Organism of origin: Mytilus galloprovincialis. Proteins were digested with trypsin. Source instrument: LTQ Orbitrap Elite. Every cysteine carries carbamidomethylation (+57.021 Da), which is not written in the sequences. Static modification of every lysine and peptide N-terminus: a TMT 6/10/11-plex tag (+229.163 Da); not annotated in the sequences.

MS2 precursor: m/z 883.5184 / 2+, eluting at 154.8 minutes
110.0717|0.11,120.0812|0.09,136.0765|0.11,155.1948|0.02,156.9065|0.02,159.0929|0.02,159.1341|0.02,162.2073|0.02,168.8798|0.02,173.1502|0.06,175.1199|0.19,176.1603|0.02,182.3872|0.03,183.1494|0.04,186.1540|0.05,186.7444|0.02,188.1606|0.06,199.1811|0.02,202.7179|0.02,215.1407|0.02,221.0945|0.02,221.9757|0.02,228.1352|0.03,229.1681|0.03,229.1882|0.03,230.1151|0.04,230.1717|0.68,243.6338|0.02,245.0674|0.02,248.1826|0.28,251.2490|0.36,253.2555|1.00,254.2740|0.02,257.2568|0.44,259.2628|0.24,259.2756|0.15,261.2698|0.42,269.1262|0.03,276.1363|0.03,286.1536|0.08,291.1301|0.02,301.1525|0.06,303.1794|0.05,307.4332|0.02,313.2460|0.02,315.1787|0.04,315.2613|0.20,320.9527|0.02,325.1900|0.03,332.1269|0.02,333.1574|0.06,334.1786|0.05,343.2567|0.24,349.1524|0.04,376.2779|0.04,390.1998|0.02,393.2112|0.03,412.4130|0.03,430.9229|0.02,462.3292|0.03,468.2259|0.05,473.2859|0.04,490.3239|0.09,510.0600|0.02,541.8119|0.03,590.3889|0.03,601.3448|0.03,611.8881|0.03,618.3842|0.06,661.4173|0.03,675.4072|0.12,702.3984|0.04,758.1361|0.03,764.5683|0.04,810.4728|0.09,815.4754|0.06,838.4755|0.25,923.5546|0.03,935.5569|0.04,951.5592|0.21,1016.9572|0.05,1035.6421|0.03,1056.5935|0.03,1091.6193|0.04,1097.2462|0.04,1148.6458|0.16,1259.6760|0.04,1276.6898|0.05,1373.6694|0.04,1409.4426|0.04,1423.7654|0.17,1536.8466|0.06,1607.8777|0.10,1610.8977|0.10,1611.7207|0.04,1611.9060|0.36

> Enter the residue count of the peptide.
The peptide has 13 residues.

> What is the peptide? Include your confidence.
LFQGYLLTQAVQR (99%)

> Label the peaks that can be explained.
y1+ (175.1199), y2+ (303.1794), y4+ (473.2859), y5+ (601.3448), y6+ (702.3984), y7+ (815.4754), y9+ (1091.6193), y10+ (1148.6458), y11+ (1276.6898), y12+ (1423.7654), b1+ (343.2567), b2+ (490.3239), b3+ (618.3842), b4+ (675.4072), b5+ (838.4755), b6+ (951.5592), y2-NH3+ (286.1536), y11-NH3+ (1259.6760), a1+ (315.2613), a2+ (462.3292), a3+ (590.3889), a5+ (810.4728), a6+ (923.5546), int TQA (301.1525), int FQG (333.1574), int GYL (334.1786), int QGY (349.1524), imm(F) (120.0812), imm(Y) (136.0765), cleaved tag (230.1717)